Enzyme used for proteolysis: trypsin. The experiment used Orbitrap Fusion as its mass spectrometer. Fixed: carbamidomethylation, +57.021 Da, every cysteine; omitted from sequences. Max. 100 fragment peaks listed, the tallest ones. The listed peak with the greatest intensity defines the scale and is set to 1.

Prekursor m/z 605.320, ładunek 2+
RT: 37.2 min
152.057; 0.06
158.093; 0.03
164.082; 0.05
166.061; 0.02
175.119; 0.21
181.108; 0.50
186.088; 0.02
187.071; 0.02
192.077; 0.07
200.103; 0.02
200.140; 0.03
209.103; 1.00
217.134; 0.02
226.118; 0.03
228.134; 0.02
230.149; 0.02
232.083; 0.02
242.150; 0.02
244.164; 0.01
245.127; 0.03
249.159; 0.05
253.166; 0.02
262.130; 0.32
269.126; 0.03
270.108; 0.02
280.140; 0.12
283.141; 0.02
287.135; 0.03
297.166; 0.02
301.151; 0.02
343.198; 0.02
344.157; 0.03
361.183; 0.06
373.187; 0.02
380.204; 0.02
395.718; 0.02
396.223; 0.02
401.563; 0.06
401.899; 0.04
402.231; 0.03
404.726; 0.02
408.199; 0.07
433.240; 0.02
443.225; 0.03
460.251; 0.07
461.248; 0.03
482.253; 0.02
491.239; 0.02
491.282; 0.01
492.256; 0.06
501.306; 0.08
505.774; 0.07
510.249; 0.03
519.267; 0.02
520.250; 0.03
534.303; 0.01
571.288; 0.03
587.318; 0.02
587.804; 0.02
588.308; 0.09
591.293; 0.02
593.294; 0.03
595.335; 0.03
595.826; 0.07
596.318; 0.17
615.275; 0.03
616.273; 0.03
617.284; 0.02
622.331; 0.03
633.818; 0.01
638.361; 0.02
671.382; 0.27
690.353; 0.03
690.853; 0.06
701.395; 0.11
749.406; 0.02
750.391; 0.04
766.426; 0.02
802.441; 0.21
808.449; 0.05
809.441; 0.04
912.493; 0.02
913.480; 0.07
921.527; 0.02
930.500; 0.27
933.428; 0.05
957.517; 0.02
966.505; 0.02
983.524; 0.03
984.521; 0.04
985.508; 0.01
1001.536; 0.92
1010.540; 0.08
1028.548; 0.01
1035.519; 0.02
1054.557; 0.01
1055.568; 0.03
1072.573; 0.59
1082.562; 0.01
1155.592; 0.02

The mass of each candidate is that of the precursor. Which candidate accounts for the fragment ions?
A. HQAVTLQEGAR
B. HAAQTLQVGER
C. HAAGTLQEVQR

B (HAAQTLQVGER). How many b and y ions match? 3 for A, 15 for B and 7 for C.

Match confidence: 0.99
Marked peaks:
  158.093 y1-NH3
  175.119 y1
  181.108 a2
  187.071 internal GE
  200.103 internal AQ
  200.140 internal QV-CO
  209.103 b2
  228.134 internal QV
  242.150 internal LQ
  262.130 b3-H2O
  280.140 b3
  283.141 internal AQT-H2O
  287.135 y2-NH3
  301.151 internal AQT
  343.198 internal QTL
  344.157 y3-NH3
  361.183 y3
  380.204 a4
  408.199 b4
  443.225 y4-NH3
  460.251 y4
  491.239 b5-H2O
  571.288 y5-NH3
  588.308 y5
  596.318 prec-H2O^2+
  622.331 b6
  701.395 y6
  750.391 b7
  802.441 y7
  912.493 y8-H2O
  913.480 y8-NH3
  930.500 y8
  983.524 y9-H2O
  1001.536 y9
  1035.519 b10
  1054.557 y10-H2O
  1072.573 y10